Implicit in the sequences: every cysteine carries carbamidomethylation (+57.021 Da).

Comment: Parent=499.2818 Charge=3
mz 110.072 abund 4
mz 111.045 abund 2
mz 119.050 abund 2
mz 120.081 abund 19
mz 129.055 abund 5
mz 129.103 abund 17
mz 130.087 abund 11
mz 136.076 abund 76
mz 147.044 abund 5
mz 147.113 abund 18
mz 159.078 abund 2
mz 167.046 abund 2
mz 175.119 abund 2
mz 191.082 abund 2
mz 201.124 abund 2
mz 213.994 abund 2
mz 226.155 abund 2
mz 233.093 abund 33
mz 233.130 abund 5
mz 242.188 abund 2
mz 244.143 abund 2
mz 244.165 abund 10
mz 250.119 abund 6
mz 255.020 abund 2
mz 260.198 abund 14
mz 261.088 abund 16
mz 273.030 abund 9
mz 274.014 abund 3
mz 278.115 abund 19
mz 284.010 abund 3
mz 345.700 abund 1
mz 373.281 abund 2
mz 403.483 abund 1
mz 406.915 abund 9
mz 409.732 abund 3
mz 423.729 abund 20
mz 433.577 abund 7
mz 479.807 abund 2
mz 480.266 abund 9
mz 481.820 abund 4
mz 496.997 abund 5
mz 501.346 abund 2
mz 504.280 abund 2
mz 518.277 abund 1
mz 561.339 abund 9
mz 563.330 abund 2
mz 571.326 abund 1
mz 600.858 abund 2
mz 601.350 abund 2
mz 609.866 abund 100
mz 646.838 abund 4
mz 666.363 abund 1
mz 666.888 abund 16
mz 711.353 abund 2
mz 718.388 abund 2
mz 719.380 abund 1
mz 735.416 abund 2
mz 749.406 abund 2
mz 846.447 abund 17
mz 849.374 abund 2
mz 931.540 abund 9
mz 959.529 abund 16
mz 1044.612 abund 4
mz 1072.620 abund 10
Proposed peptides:
- YNPYTRSIQILK (confidence 99%)
Mods: none
Explained intensity: 58%
Bonds covered: 8 of 11
Neutral mass: 1494.824 Da
Peak labels:
mz 110.072 abund 4 "n/a"
mz 111.045 abund 2 "n/a"
mz 119.050 abund 2 "n/a"
mz 120.081 abund 19 "n/a"
mz 129.055 abund 5 "n/a"
mz 129.103 abund 17 "y1-H2O+"
mz 130.087 abund 11 "y1-NH3+"
mz 136.076 abund 76 "imm(Y)"
mz 147.044 abund 5 "n/a"
mz 147.113 abund 18 "y1+"
mz 159.078 abund 2 "n/a"
mz 167.046 abund 2 "n/a"
mz 175.119 abund 2 "n/a"
mz 191.082 abund 2 "n/a"
mz 201.124 abund 2 "SI internal"
mz 213.994 abund 2 "n/a"
mz 226.155 abund 2 "n/a"
mz 233.093 abund 33 "n/a"
mz 233.130 abund 5 "n/a"
mz 242.188 abund 2 "y2-H2O+"
mz 244.143 abund 2 "RS internal"
mz 244.165 abund 10 "n/a"
mz 250.119 abund 6 "a2+"
mz 255.020 abund 2 "n/a"
mz 260.198 abund 14 "y2+"
mz 261.088 abund 16 "b2-NH3+"
mz 273.030 abund 9 "n/a"
mz 274.014 abund 3 "n/a"
mz 278.115 abund 19 "b2+"
mz 284.010 abund 3 "n/a"
mz 345.700 abund 1 "n/a"
mz 373.281 abund 2 "y3+"
mz 403.483 abund 1 "n/a"
mz 406.915 abund 9 "y10+++"
mz 409.732 abund 3 "n/a"
mz 423.729 abund 20 "n/a"
mz 433.577 abund 7 "n/a"
mz 479.807 abund 2 "y8++"
mz 480.266 abund 9 "n/a"
mz 481.820 abund 4 "n/a"
mz 496.997 abund 5 "n/a"
mz 501.346 abund 2 "y4+"
mz 504.280 abund 2 "n/a"
mz 518.277 abund 1 "PYTR internal"
mz 561.339 abund 9 "y9++"
mz 563.330 abund 2 "n/a"
mz 571.326 abund 1 "n/a"
mz 600.858 abund 2 "y10-H2O++"
mz 601.350 abund 2 "y10-NH3++"
mz 609.866 abund 100 "y10++"
mz 646.838 abund 4 "n/a"
mz 666.363 abund 1 "b11-H2O++"
mz 666.888 abund 16 "y11++"
mz 711.353 abund 2 "n/a"
mz 718.388 abund 2 "PYTRSI internal"
mz 719.380 abund 1 "n/a"
mz 735.416 abund 2 "n/a"
mz 749.406 abund 2 "n/a"
mz 846.447 abund 17 "n/a"
mz 849.374 abund 2 "n/a"
mz 931.540 abund 9 "n/a"
mz 959.529 abund 16 "n/a"
mz 1044.612 abund 4 "n/a"
mz 1072.620 abund 10 "n/a"

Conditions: Sample from Homo sapiens. Enzyme used for proteolysis: trypsin. Precursors were fragmented using HCD.